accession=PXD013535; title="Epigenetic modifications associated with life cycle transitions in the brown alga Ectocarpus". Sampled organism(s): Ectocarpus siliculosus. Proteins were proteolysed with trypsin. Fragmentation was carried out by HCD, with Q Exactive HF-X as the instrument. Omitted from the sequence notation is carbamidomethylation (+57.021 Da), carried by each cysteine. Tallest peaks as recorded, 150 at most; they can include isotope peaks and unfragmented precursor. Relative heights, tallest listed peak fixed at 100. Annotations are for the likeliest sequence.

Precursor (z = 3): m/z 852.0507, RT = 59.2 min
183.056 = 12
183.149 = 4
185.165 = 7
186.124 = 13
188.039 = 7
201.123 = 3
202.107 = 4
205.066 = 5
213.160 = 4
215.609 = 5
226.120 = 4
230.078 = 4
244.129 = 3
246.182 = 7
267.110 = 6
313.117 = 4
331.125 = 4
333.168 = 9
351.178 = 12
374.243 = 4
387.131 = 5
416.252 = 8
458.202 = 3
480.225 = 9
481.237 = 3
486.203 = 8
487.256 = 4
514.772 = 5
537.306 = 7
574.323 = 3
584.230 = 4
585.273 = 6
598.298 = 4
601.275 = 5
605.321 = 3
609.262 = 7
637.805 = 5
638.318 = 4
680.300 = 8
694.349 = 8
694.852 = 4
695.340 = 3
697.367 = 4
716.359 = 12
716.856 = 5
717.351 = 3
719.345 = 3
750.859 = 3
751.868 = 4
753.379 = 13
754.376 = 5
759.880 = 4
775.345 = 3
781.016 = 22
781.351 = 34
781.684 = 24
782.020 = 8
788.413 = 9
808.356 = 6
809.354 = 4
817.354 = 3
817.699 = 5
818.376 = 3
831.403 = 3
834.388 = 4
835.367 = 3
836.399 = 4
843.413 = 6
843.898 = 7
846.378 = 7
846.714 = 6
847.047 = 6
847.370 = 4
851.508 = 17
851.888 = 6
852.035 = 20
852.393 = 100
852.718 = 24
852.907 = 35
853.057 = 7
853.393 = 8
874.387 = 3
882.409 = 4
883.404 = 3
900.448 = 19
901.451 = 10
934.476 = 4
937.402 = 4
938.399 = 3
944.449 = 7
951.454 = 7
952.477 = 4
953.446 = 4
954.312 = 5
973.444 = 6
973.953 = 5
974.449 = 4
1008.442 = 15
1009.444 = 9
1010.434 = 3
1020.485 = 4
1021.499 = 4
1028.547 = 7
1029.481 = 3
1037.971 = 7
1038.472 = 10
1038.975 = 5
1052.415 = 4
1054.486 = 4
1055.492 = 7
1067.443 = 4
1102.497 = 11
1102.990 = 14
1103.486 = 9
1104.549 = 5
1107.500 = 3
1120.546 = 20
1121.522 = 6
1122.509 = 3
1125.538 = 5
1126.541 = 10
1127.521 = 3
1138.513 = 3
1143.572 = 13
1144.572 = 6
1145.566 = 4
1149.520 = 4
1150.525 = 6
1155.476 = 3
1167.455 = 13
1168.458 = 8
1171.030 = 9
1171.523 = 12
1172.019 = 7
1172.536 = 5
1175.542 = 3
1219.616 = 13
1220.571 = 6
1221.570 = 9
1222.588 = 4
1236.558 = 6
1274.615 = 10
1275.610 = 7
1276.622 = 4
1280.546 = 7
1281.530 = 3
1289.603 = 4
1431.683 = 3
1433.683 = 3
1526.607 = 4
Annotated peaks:
y2 +VK 246.182
y4 +GA 374.243
y5 +Y 537.306
y7 +SE 753.379
y8 +F 900.448
y9 +K 1028.547
y9++ 514.772
y10 +D 1143.572
y11 +M 1274.615
y11++ 637.805
y12++ +I 694.349
y13++ +D 751.868
y17++ 973.444
y18++ +E 1037.971
y19++ +E 1102.497
y20++ +H 1171.030
y20+++ 781.016
y21++ +V 1220.571
b3 +NVH 351.178
b4 +E 480.225
b5 +E 609.262
b6 +A 680.300
b7 +Q 808.356
b8 +E 937.402
b9 +D 1052.415
b10 +D 1167.455
b10++ 584.230
b11 +I 1280.546
b13 +MD 1526.607
y10-H2O 1125.538
y10-NH3 1126.541
b3-H2O 333.168
a2 186.124
precursor-NH3+++ 846.378
y12++ M+1 694.852
y7 M+1 754.376
y20+++ M+1 781.351
y20+++ M+2 781.684
y20+++ M+3 782.020
b7 M+1 809.354
precursor-NH3+++ M+1 846.714
precursor-NH3+++ M+2 847.047
y8 M+1 901.451
b8 M+1 938.399
y17++ M+1 973.953
y17++ M+2 974.449
y18++ M+1 1038.472
y18++ M+2 1038.975
y19++ M+1 1102.990
y19++ M+2 1103.486
y10 M+1 1144.572
y10 M+2 1145.566
b10 M+1 1168.458
y20++ M+1 1171.523
y20++ M+2 1172.019
y11 M+1 1275.610
y11 M+2 1276.622
Potential peptides: {"NVHEEAQEDDIMDKFSEYGAVK": "99%"}
Elemental formula: C109H164N28O41S
Mass error: -1.0 ppm
Backbone bonds with an ion: 18 of 21
From protein: RNA-binding protein 8A (Esi_0189_0043, D7FPG0)
Residues: 107-128
Species: Ectocarpus siliculosus
Precursor neutral mass: 2553.130 Da
Order not shown by the fragments: S16-E17, G19-A20, V21-K22